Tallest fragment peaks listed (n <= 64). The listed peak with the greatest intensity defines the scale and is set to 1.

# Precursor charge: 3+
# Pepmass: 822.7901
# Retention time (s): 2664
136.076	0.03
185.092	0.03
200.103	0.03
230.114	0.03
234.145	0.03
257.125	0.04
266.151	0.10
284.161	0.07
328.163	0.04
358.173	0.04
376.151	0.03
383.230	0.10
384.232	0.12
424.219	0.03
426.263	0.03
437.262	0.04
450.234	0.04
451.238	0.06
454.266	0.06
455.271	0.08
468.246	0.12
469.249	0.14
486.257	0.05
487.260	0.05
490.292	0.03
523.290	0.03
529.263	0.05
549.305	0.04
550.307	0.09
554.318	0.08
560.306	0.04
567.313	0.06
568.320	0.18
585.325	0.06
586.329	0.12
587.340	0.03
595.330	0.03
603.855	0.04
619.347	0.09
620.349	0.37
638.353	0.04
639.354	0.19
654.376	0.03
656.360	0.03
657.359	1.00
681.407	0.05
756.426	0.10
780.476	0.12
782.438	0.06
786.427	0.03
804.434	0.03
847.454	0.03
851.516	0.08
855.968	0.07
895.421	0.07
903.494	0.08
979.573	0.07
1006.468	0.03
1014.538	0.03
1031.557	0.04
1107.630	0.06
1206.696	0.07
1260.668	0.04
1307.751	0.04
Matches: {"RPVSQLVAQQVTQQFVPPTQSK": "99%"}
Mods: none
Elemental formula: C109H180N32O33
Calculated monoisotopic mass: 2465.3391 Da
Error: +3.8 ppm
Backbone bonds with an ion: 14 of 21
Taxon: Homo sapiens
Order not shown by the fragments: R1-Q5, P18-Q20, S21-K22
Identified fragments: AQ internal 200.10, TQ internal 230.11, y2 234.15, QQ internal 257.13, PVS-H2O internal 266.15, PVS internal 284.16, AQQ internal 328.16, TQQ internal 358.17, PPTQ internal 424.22, b8 2+ 426.26, b9 2+ 490.29, b5-H2O 550.31, b10 2+ 554.32, y5 560.31, b5 568.32, b11 2+ 603.86, y6-H2O 639.35, b12 2+ 654.38, y6 657.36, b6 681.41, y7 756.43, b7 780.48, b14 2+ 782.44, b15-NH3 2+ 847.45, b8 851.52, b15 2+ 855.97, y8 903.49, b9 979.57, y9-NH3 1014.54, y9 1031.56, b10 1107.63, b11 1206.70, y11 1260.67, b12 1307.75

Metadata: The sample derives from Homo sapiens. Fragmentation used: HCD.